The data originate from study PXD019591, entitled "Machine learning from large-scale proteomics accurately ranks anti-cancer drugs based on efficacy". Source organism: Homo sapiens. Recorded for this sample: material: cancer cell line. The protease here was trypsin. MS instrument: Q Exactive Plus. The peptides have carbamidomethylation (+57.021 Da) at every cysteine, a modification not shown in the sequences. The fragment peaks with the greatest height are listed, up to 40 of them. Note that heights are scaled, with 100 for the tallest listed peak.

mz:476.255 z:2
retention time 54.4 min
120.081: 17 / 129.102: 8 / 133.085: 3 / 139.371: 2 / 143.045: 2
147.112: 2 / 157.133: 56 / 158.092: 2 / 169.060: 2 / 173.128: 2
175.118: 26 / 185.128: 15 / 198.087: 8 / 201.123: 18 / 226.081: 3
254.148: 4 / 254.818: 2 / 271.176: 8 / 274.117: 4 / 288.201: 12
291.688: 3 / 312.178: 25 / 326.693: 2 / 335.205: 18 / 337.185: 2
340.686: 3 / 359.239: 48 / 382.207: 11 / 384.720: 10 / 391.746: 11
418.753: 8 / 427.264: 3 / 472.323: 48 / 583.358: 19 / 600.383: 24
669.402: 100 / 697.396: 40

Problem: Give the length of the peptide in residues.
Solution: 8 residues.

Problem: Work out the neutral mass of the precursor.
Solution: 950.495 Da [(m/z − 1.00728) × 2].

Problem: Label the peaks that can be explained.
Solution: 669.402 (y6-H3PO4) | 157.133 (a2) | 472.323 (y4) | 359.239 (y3) | 175.118 (y1) | 600.383 (y5) | 583.358 (y5-NH3) | 335.205 (y6-H3PO4 2+) | 185.128 (b2) | 288.201 (y2) | 391.746 (y7-H3PO4 2+) | 382.207 (b4-H3PO4) | 271.176 (y2-NH3) | 254.148 (b3-H3PO4) | 427.264 (precursor-H3PO4 2+) | 158.092 (y1-NH3)

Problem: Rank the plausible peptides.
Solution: ALS[Phospho]QLALR
Conf.: 0.99

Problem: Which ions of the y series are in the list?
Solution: y1, y2, y3, y4 and y5.

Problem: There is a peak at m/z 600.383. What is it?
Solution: That's y5 at m/z 600.383, in other words the last 5 residues (QLALR), charge 1+.

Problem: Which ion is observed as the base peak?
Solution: The peak at m/z 669.402 belongs to y6-H3PO4, i.e. the last 6 residues (SQLALR), charge 1+ after loss of phosphoric acid.